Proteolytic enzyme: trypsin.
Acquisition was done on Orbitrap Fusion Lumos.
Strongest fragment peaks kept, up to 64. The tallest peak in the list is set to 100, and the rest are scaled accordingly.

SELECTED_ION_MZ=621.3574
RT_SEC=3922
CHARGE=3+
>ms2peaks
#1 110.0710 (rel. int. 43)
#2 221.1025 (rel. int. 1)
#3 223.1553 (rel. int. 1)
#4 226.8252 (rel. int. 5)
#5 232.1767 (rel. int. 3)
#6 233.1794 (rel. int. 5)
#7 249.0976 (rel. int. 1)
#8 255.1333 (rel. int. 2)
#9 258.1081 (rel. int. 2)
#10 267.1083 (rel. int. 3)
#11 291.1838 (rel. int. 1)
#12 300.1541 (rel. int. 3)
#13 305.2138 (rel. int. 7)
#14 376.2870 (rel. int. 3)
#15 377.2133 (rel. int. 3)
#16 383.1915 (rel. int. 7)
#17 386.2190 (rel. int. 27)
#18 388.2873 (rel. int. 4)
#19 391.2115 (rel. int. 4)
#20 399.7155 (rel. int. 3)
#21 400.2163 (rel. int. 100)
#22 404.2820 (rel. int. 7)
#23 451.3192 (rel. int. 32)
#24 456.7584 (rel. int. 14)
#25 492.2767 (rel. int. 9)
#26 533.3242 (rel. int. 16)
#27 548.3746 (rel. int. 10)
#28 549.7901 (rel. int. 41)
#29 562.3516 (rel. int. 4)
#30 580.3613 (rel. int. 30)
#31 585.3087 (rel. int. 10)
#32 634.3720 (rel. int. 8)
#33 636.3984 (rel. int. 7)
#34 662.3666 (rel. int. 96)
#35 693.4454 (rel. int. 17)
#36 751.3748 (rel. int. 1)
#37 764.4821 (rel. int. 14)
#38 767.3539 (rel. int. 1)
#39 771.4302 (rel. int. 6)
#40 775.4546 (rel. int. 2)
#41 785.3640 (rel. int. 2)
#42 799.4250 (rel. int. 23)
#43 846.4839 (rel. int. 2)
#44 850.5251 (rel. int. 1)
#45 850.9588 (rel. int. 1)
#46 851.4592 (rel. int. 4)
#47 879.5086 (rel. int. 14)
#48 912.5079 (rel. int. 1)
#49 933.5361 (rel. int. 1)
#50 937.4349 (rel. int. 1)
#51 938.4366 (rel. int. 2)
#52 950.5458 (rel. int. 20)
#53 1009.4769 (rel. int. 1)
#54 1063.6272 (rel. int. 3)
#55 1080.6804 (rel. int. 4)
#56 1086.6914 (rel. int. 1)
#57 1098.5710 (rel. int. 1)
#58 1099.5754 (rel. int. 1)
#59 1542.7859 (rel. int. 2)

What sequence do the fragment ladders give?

The precursor is at m/z 621.3574, its charge is 3+, and its neutral mass is 1861.050 Da.

y series, reading in from the C-terminus, initial value water plus a proton (19.018):
y1 451.3192: +432.3014 = K(+304.21)
y2 580.3613: +129.0421 = E
y3 693.4454: +113.0841 = L/I
y4 764.4821: +71.0367 = A
y5 879.5086: +115.0265 = D
y6 950.5458: +71.0372 = A
y7 1063.6272: +113.0814 = L/I
From the final y ion to the whole peptide (MH+): 798.43 = a gap of unknown composition

b fragments, read from the N-terminus, starting with one proton (1.007):
b1 404.2820: +403.2747 = V with the terminal +304.21
b2 533.3242: +129.0422 = E
b3 662.3666: +129.0424 = E
b4 799.4250: +137.0584 = H
b5 912.5079: +113.0829 = L/I
b(n) 1098.5710: +186.0631 = perhaps W, or A + D, or E + G (order unknown)

It matches [TMTpro]-VEEHIADALEK[TMTpro], which is 1861.044 Da by calculation. Telling L from I takes more than these masses.

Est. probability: 99%
Marked peaks:
imm. H 110.0710
int(EH-H2O) 249.0976
int(ADA) 258.1081
int(EH) 267.1083
int(IAD) 300.1541
tag ion 305.2138
a(1)+ 376.2870
b(4)-H2O++ 391.2115
b(4)++ 400.2163
b(1)+ 404.2820
y(1)+ 451.3192
b(5)++ 456.7584
b(6)++ 492.2767
b(2)+ 533.3242
b(7)++ 549.7901
y(2)-H2O+ 562.3516
y(2)+ 580.3613
b(8)++ 585.3087
a(3)+ 634.3720
b(3)+ 662.3666
y(3)+ 693.4454
y(4)+ 764.4821
a(4)+ 771.4302
b(4)+ 799.4250
y(5)+ 879.5086
b(5)+ 912.5079
y(6)+ 950.5458
y(7)+ 1063.6272
b(7)+ 1098.5710
b(7)+ isotope 1099.5754